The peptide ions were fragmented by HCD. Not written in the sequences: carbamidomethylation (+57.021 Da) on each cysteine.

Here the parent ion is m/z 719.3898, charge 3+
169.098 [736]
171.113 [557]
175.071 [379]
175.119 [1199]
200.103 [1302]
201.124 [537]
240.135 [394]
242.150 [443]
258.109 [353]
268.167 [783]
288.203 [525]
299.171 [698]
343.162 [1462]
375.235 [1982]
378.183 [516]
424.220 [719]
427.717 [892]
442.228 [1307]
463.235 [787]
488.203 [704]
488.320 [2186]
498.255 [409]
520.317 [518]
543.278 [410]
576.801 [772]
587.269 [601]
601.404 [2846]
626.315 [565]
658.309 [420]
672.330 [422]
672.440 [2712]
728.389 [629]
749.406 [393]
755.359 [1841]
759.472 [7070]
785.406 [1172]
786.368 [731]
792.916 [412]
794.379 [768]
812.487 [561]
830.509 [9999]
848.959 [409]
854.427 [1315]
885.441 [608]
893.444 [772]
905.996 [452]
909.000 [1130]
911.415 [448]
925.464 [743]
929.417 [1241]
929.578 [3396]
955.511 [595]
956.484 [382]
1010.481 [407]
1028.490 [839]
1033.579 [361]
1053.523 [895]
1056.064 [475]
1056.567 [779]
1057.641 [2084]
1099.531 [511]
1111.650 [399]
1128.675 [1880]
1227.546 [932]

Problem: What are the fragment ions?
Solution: 175.12: y1 +R, 288.20: y2 +L, 375.24: y3 +S, 488.32: y4 +L, 601.40: y5 +I, 672.44: y6 +A, 759.47: y7 +S, 830.51: y8 +A, 929.58: y9 +V, 1057.64: y10 +Q, 1128.68: y11 +A, 175.07: b2 +SS, 343.16: b4 +PA, 442.23: b5 +V, 543.28: b6 +T, 929.42: b9 +EQE, 1028.49: b10 +V, 1099.53: b11 +A, 520.32: y10-H2O²⁺, 1111.65: y11-NH3, 848.96: y16-H2O²⁺, 424.22: b5-H2O, 911.42: b9-H2O, 1010.48: b10-H2O, 169.10: int. PA, 171.11: int. AV, 200.10: int. AQ, 201.12: int. VT, 258.11: int. EQ, 268.17: int. PAV, 299.17: int. VAQ, 488.20: int. TEQE, 498.26: int. PAVTE, 626.32: int. PAVTEQ

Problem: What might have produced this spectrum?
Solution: SSPAVTEQEVAQVASAILSLR (confidence 99%)

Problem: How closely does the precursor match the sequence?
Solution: m/z (calc) = 719.3901; error = -0.4 ppm.